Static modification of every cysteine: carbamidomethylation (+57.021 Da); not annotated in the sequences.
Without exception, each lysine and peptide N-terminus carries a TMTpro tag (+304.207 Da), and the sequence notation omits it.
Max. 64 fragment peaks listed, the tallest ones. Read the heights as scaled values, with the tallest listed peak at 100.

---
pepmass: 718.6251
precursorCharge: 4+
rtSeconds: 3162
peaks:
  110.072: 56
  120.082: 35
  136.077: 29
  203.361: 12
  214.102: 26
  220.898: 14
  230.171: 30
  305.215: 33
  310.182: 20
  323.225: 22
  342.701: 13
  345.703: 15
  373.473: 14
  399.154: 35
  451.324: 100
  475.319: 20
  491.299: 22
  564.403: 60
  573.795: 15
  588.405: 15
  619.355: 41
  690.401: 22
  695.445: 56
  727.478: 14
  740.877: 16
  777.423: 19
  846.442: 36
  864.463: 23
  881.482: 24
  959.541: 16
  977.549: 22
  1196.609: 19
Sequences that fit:
#1 WQASSLPADDLCTENAIMLK - 90%
PTMs: only the fixed ones; Residues whose order the peaks leave open: P7-I17
Fragment ions:
  451.324 y1
  564.403 y2
  695.445 y3
  619.355 b2
  846.442 b5-H2O
  399.154 internal PADD
  305.215 intact tag
  864.463 b5
  690.401 b3
  977.549 b6
  491.299 b1
  777.423 b4
  959.541 b6-H2O

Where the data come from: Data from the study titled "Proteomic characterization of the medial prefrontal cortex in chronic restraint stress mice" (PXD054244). Sample species: Mus musculus. Experimental condition: material: medial prefrontal cortex. Digestion: trypsin. Data were collected on Orbitrap Fusion Lumos.